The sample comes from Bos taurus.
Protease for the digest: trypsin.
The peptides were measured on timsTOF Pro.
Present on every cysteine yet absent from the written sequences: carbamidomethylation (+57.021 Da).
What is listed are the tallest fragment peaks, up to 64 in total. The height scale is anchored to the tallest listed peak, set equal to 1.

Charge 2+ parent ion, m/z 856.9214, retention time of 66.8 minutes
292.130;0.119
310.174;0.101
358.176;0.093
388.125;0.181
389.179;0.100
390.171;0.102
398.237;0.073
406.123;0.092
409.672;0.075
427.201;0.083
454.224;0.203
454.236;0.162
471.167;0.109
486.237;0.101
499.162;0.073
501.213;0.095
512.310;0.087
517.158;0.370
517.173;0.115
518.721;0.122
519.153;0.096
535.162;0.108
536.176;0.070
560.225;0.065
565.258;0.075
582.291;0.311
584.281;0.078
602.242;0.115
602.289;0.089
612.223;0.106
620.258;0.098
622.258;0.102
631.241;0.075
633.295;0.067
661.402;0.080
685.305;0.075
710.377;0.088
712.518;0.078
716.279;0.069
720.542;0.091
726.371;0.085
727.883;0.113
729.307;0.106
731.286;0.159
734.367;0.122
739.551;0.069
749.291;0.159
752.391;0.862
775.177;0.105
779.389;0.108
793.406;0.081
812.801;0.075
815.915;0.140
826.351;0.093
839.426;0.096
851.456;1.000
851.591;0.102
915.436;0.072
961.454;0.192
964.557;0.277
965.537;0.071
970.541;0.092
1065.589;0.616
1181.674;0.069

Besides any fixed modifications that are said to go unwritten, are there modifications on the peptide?
Yes, record oxidation on M3.

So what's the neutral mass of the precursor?
That works out to 1711.828 Da: (m/z − 1.00728) × 2.

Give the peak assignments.
QY internal (292.130) | VGLQ internal (398.237) | b3 (406.123) | y4 (454.224) | b4-CH4SO (471.167) | b4-H2O (517.158) | b4 (535.162) | y5-NH3 (565.258) | y5 (582.291) | b6-CH4SO (685.305) | y13(2+) (727.883) | b6-H2O (731.286) | b6 (749.291) | y7 (752.391) | y8 (851.456) | b8 (961.454) | y9 (964.557) | y10 (1065.589)

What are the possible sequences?
EEM[+15.9949]ELTLVGLQYSGK
Posterior probability: 0.99